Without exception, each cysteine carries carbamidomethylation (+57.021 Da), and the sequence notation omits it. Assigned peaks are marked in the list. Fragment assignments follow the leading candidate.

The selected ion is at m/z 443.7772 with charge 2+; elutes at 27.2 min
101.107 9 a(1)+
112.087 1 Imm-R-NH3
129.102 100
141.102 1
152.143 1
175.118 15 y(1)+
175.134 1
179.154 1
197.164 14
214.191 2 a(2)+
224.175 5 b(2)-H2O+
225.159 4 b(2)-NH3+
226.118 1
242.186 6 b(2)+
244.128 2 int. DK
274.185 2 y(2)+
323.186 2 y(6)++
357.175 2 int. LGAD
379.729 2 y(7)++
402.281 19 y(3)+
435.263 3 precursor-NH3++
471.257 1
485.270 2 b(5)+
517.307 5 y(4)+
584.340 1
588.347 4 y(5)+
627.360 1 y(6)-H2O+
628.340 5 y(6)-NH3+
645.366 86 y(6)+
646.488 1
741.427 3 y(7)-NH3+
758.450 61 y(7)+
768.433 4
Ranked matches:
1. KLGADKVR, probability 99%
Modifications: none
Elemental formula: C38H71N13O11
Calculated mass: 885.5396 Da
Error: +0.3 ppm
Taxon: Escherichia coli
Observed mass: 885.540 Da

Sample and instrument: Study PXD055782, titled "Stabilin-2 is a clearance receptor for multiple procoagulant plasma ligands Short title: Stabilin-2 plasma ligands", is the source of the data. Sample origin: Homo sapiens. Sample details: material: cultured cells incubated with human plasma; treatment: human plasma and biotin (TurboID proximity labeling); extract: streptavidin pull-down of biotinylated proteins. The protease used was trypsin. Which instrument and fragmentation? Q Exactive and HCD.